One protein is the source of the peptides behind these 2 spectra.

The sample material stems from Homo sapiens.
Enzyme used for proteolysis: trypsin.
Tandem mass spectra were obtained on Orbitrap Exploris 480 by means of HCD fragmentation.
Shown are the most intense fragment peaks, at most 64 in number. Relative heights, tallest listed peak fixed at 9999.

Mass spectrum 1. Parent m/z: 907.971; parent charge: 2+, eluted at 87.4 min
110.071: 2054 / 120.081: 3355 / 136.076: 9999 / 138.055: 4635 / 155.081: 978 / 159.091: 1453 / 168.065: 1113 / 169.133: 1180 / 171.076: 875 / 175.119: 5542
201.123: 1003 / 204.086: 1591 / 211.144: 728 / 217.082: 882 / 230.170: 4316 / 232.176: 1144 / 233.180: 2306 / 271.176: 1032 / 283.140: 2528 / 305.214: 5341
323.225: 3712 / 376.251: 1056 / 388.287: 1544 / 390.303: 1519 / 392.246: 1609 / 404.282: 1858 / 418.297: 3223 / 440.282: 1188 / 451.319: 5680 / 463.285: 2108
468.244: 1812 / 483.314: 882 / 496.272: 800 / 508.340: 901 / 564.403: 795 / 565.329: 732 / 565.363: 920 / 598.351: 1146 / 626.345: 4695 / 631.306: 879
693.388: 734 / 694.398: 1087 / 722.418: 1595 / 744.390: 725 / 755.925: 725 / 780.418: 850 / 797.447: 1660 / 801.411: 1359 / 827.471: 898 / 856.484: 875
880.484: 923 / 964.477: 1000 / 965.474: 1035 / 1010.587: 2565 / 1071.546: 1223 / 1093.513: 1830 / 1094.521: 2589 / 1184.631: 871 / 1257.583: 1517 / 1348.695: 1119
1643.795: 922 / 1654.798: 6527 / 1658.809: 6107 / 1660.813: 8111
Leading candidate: [TMTpro]-M[Dioxidation]YLGYEYVTAIR
P(correct): 90%
Annotation: 136.076 [Imm-Y], 175.119 [y1], 271.176 [y2-NH3], 305.214 [whole tag], 468.244 [b1], 631.306 [b2], 722.418 [y6], 744.390 [b3], 801.411 [b4], 964.477 [b5], 965.474 [b5 M+1], 1071.546 [y9], 1093.513 [b6], 1184.631 [y10]

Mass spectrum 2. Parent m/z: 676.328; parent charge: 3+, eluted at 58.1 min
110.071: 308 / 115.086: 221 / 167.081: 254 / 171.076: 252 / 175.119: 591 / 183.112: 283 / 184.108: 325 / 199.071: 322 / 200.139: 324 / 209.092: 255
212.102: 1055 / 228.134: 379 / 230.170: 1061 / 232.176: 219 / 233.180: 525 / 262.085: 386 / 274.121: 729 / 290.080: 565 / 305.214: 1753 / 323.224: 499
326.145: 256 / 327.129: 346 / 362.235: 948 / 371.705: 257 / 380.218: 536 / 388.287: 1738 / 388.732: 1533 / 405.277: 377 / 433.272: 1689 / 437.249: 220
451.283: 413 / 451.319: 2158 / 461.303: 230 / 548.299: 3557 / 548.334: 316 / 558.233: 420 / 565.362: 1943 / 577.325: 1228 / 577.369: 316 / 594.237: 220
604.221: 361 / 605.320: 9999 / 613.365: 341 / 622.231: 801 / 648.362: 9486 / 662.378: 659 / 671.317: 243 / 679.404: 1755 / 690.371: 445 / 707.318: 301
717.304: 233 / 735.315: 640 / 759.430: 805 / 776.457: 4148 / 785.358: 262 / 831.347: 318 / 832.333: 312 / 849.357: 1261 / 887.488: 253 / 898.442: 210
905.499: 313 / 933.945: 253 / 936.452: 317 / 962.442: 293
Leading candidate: LC[Carbamidomethyl]M[Oxidation]GSGLNLC[Carbamidomethyl]EPNNK[TMTpro]
P(correct): 99%
Annotation: 274.121 [b2], 305.214 [whole tag], 326.145 [int PNN], 380.218 [y4-NH3^2+], 388.732 [y4^2+], 451.319 [y1], 548.334 [y2-NH3], 558.233 [b6-CH4SO], 565.362 [y2], 594.237 [a6], 604.221 [b6-H2O], 622.231 [b6], 662.378 [y3-NH3], 671.317 [b7-CH4SO], 679.404 [y3], 707.318 [a7], 717.304 [b7-H2O], 735.315 [b7], 759.430 [y4-NH3], 776.457 [y4], 785.358 [b8-CH4SO], 831.347 [b8-H2O], 832.333 [b8-NH3], 849.357 [b8], 887.488 [y5-H2O], 898.442 [b9-CH4SO], 905.499 [y5], 962.442 [b9]

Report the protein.
Serotransferrin (TF, P02787).

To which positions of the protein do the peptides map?
MYLGYEYVTAIR (332-343), LCMGSGLNLCEPNNK (516-530).

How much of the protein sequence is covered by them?
27 of 698 residues (4%).